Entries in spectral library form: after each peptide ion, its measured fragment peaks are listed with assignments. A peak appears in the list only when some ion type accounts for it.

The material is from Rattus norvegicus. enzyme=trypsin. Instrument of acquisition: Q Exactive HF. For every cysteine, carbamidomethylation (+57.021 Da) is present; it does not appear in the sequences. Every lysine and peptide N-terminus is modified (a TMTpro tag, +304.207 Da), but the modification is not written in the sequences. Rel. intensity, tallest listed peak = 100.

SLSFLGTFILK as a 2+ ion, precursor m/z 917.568
120.081; 29 = imm. F,
305.215; 43 = cleaved tag,
392.247; 44 = b1,
451.320; 100 = y1,
477.336; 11 = a2,
505.331; 29 = b2,
564.404; 60 = y2,
592.363; 44 = b3,
677.489; 34 = y3,
711.438; 21 = a4,
721.423; 17 = b4-H2O,
739.432; 67 = b4,
852.516; 65 = b5,
909.537; 36 = b6,
925.604; 19 = y5,
982.629; 61 = y6,
992.577; 17 = b7-H2O,
1010.585; 47 = b7,
1095.711; 26 = y7,
1129.662; 12 = a8,
1139.644; 29 = b8-H2O,
1157.654; 47 = b8,
1242.774; 19 = y8,
1270.739; 58 = b9,
1329.812; 20 = y9,
1383.823; 30 = b10
Certainty: 99%

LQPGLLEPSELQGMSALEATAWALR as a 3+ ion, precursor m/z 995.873
155.081; 2 = internal PG,
157.097; 2 = internal PS-CO,
167.081; 5 = internal PS-H2O,
175.119; 10 = y1,
185.092; 5 = internal PS,
186.087; 2 = internal QG,
217.082; 3 = internal SE,
242.150; 2 = internal LQ,
243.134; 5 = internal LE,
268.166; 3 = internal PGL,
288.203; 5 = y2,
296.124; 14 = internal EPS-H2O,
299.171; 2 = internal LQG,
314.135; 14 = internal EPS,
330.165; 2 = internal SEL,
359.240; 8 = y3,
390.304; 2 = a1,
418.299; 15 = b1,
427.219; 9 = internal LEPS,
510.292; 5 = internal PGLLE,
518.362; 3 = a2,
545.319; 8 = y4,
546.357; 59 = b2,
555.278; 10 = internal PSELQ,
612.299; 6 = internal PSELQG,
616.357; 10 = y5,
643.410; 2 = b3,
700.432; 31 = b4,
717.405; 13 = y6,
785.521; 9 = a5,
788.441; 25 = y7,
813.515; 51 = b5,
898.604; 2 = a6,
899.474; 2 = y8-H2O,
917.484; 30 = y8,
926.599; 38 = b6,
1027.648; 5 = a7,
1030.568; 29 = y9,
1055.642; 100 = b7,
1101.606; 21 = y10,
1170.627; 2 = y11-H2O,
1188.637; 39 = y11,
1239.727; 2 = b9,
1319.678; 12 = y12,
1350.760; 3 = b10-H2O,
1358.687; 3 = y13-H2O,
1368.771; 8 = b10,
1376.699; 49 = y13,
1481.855; 6 = b11,
1486.749; 3 = y14-H2O,
1487.735; 7 = y14-NH3,
1504.758; 19 = y14,
1609.916; 2 = b12,
1617.843; 7 = y15,
1648.923; 2 = b13-H2O,
1666.934; 19 = b13,
1912.952; 3 = y18-H2O,
1930.970; 11 = y18
Certainty: 99%

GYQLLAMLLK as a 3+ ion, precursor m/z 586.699
136.076; 4 = imm. Y,
175.090; 2 = internal AM-CO,
199.180; 2 = internal LL-CO,
203.085; 2 = internal AM,
217.137; 4 = internal ML-CO,
227.175; 2 = internal LL,
245.132; 1 = internal ML,
305.214; 3 = cleaved tag,
362.236; 4 = b1,
451.320; 39 = y1,
497.305; 1 = a2,
525.299; 12 = b2,
564.404; 36 = y2,
625.363; 5 = a3,
653.358; 82 = b3,
677.488; 13 = y3,
738.448; 6 = a4,
749.415; 1 = b4-NH3,
766.442; 100 = b4,
808.528; 7 = y4,
851.531; 2 = a5,
879.526; 11 = b5,
950.563; 21 = b6,
1081.604; 4 = b7
Certainty: 99%

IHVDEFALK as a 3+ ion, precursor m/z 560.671
110.071; 46 = imm. H,
120.081; 15 = imm. F,
191.118; 2 = internal FA-CO,
209.140; 2 = internal HV-CO,
215.103; 4 = internal VD,
217.082; 1 = internal DE-CO,
219.113; 2 = internal FA,
237.135; 2 = internal HV,
245.077; 5 = internal DE,
305.214; 10 = cleaved tag,
344.145; 3 = internal VDE,
352.162; 4 = internal HVD,
390.304; 10 = a1,
392.145; 4 = internal DEF,
418.298; 55 = b1,
440.746; 2 = b5-H2O 2+,
451.320; 54 = y1,
481.204; 1 = internal HVDE,
527.362; 17 = a2,
555.357; 96 = b2,
564.404; 45 = y2,
626.431; 5 = a3,
635.441; 34 = y3,
654.426; 16 = b3,
769.453; 100 = b4,
782.509; 14 = y4,
870.500; 22 = a5,
893.542; 2 = y5-H2O,
898.495; 82 = b5,
911.552; 5 = y5,
1017.568; 15 = a6,
1026.579; 9 = y6,
1027.553; 3 = b6-H2O,
1045.564; 26 = b6,
1098.591; 2 = b7-H2O,
1116.601; 10 = b7,
1125.650; 1 = y7,
1262.705; 3 = y8
Certainty: 99%

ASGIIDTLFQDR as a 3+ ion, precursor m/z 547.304
112.087; 1 = imm. R-NH3,
120.081; 12 = imm. F,
158.092; 3 = y1-NH3,
175.119; 24 = y1,
187.144; 6 = internal TL-CO,
189.087; 3 = internal DT-CO,
199.071; 3 = internal DT-H2O,
201.123; 2 = internal ID-CO,
215.139; 2 = internal TL,
217.082; 4 = internal DT,
229.118; 9 = internal ID,
244.093; 1 = internal QD,
273.119; 3 = y2-NH3,
276.134; 4 = internal FQ,
290.146; 5 = y2,
305.214; 2 = cleaved tag,
312.155; 8 = internal IDT-H2O,
330.166; 3 = internal IDT,
348.257; 2 = a1,
376.251; 9 = b1,
391.161; 2 = internal FQD,
401.178; 5 = y3-NH3,
418.204; 12 = y3,
445.273; 2 = b2-H2O,
463.284; 10 = b2,
492.310; 3 = a3,
502.294; 5 = b3-H2O,
520.305; 84 = b3,
565.273; 65 = y4,
605.394; 33 = a4,
615.379; 1 = b4-H2O,
633.389; 100 = b4,
678.357; 24 = y5,
718.478; 1 = a5,
746.473; 11 = b5,
761.394; 1 = y6-H2O,
779.404; 35 = y6,
861.500; 14 = b6,
876.419; 18 = y7-H2O,
894.431; 51 = y7,
944.537; 8 = b7-H2O,
962.548; 3 = b7,
989.505; 6 = y8-H2O,
1007.516; 11 = y8
Certainty: 99%